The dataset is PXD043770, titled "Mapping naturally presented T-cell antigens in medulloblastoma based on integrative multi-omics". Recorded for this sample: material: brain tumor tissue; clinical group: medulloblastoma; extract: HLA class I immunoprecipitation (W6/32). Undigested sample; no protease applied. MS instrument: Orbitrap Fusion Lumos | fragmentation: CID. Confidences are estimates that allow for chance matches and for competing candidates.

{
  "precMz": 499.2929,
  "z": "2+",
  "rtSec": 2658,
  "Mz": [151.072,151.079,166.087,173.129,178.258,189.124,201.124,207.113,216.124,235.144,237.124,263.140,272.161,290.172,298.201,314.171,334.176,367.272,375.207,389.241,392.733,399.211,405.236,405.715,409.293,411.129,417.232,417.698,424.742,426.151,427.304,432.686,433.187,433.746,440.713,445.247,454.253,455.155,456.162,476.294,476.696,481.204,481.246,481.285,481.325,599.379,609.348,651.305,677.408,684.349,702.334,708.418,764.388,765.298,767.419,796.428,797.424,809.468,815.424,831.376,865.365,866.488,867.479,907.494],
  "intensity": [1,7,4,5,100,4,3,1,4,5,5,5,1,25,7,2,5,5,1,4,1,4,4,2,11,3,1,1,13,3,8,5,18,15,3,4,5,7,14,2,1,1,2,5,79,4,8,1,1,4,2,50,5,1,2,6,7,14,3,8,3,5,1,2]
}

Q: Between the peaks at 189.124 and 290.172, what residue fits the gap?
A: Peak-to-peak difference 101.048; matches threonine (T), residue mass 101.048.

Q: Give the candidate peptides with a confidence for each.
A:
- RQNPLVTGI - firm

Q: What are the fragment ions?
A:
  189.12 y(2)
  290.17 y(3)
  389.24 y(4)
  599.38 y(6)
  399.21 b(3)
  609.35 b(5)
  708.42 b(6)
  809.47 b(7)
  405.24 b(7)(2+)
  866.49 b(8)
  433.75 b(8)(2+)
  272.16 y(3)-H2O
  424.74 b(8)-H2O(2+)

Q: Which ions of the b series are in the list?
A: b3, b5, b6, b7 and b8.

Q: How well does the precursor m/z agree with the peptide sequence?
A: A theoretical m/z of 499.2931 puts the error at -0.4 ppm.

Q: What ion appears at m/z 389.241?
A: Peak at m/z 389.241, assigned y(4): the last 4 residues (VTGI), charge 1+.